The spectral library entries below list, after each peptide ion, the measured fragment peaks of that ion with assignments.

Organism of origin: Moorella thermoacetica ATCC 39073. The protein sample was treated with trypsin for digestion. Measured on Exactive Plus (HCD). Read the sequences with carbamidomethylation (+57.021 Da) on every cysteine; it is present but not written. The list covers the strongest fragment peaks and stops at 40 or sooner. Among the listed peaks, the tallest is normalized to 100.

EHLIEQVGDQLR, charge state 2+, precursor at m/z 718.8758
110.071	14	imm(H)
129.102	12	?
136.075	33	?
143.117	26	?
171.112	20	?
175.118	17	y1
185.091	27	?
212.102	16	?
221.103	20	?
248.160	8	?
249.097	69	b2-H2O
250.079	8	?
254.149	19	?
267.108	100	b2
272.159	9	?
325.185	9	?
355.196	24	?
362.180	41	b3-H2O
380.191	93	b3
416.260	26	y3
447.259	18	?
475.265	10	b4-H2O
485.307	10	?
493.276	10	b4
532.273	22	?
576.299	12	?
588.308	31	y5
654.356	11	y11++
657.391	18	?
687.374	20	y6
709.871	10	precursor-H2O++
739.358	22	?
786.433	9	?
798.410	8	y7-NH3
815.433	28	y7
852.443	8	?
944.476	73	y8
1057.559	71	y9
1063.538	49	?
1170.643	61	y10
Est. probability: 0.99

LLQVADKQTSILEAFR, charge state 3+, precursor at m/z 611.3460
129.102	29	?
136.076	18	?
143.118	24	?
171.112	32	?
171.149	24	?
175.119	22	y1
199.107	14	?
199.144	30	?
199.180	37	a2
201.123	40	?
213.159	26	?
227.175	17	b2
229.118	58	?
239.094	18	?
270.181	33	?
299.061	14	?
300.155	45	?
328.186	100	?
355.069	61	?
356.070	87	?
385.206	14	?
385.244	14	?
393.222	16	y3
399.222	98	?
413.238	36	?
427.255	92	?
453.270	16	?
470.297	18	?
484.313	22	?
498.291	72	?
512.307	34	?
522.265	29	y4
635.350	37	y5
675.823	20	?
742.349	16	?
748.432	14	y6
835.464	17	y7
879.408	19	?
936.512	20	y8
1064.571	15	y9
Est. probability: 0.99